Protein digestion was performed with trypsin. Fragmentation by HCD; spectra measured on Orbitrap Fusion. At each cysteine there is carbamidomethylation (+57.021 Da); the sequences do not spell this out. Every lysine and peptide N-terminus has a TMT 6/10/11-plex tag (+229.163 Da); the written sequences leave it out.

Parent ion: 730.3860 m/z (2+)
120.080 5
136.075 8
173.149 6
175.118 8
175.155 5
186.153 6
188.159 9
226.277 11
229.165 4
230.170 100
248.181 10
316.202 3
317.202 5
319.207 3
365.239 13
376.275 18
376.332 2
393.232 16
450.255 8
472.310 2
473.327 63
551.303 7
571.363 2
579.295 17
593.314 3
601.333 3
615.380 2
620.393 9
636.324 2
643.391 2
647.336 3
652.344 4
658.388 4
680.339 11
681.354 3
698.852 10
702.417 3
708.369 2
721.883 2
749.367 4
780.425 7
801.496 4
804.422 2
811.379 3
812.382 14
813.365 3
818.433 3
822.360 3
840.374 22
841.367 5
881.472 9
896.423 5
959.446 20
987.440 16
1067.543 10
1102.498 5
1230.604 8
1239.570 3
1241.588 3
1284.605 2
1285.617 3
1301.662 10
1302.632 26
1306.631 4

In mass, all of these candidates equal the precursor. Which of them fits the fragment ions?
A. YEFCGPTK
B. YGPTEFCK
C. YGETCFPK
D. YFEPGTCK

Answer: C
Number of matched b and y ions: 4 for A, 4 for B, 12 for C and 3 for D.

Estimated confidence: confident, 99%
Fragment matches:
- 120.08: imm F
- 136.08: imm Y
- 230.17: cleaved tag
- 365.24: a1
- 376.28: y1
- 393.23: b1
- 450.26: b2
- 473.33: y2
- 551.30: a3
- 579.30: b3
- 620.39: y3
- 652.34: a4
- 680.34: b4
- 780.43: y4
- 812.38: a5
- 822.36: b5-H2O
- 840.37: b5
- 881.47: y5
- 959.45: a6
- 987.44: b6
- 1067.54: y7